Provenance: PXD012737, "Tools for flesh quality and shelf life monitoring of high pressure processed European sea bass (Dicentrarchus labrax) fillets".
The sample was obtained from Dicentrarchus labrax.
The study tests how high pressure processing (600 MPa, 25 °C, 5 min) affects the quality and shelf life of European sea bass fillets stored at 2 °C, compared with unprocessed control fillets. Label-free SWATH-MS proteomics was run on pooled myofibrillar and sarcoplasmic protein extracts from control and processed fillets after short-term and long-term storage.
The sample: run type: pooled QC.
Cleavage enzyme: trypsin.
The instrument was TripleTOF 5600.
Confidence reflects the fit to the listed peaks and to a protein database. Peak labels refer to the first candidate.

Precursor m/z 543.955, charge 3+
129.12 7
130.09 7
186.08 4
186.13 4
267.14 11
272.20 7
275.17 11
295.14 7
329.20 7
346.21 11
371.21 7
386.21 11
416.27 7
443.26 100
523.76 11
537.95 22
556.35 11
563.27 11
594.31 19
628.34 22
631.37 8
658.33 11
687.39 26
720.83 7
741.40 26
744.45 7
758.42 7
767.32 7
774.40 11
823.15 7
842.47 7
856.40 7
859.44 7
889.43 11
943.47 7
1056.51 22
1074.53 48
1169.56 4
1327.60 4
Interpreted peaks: 275.17 -> y(2) | 346.21 -> y(3) | 443.26 -> y(4) | 556.35 -> y(5) | 687.39 -> y(6) | 774.40 -> y(7) | 889.43 -> y(8) | 628.34 -> b(6) | 741.40 -> b(7) | 371.21 -> b(7)²⁺ | 943.47 -> b(9) | 1074.53 -> b(10) | 594.31 -> b(11)²⁺ | 1056.51 -> b(10)-H2O | 537.95 -> prec-H2O³⁺
Possible peptides:
* LEKGEAIDSMIPAQK (prob. 0.99)
Formula: C70H120N18O24S
Cleavages seen: 8 of 14
From protein: creatine kinase (ckma, A0A8C4GJ74)
Protein positions: 367-381
Taxon: Dicentrarchus labrax
Neutral mass: 1628.843 Da
Order not fixed by the main ion series: L1-A6, Q14-K15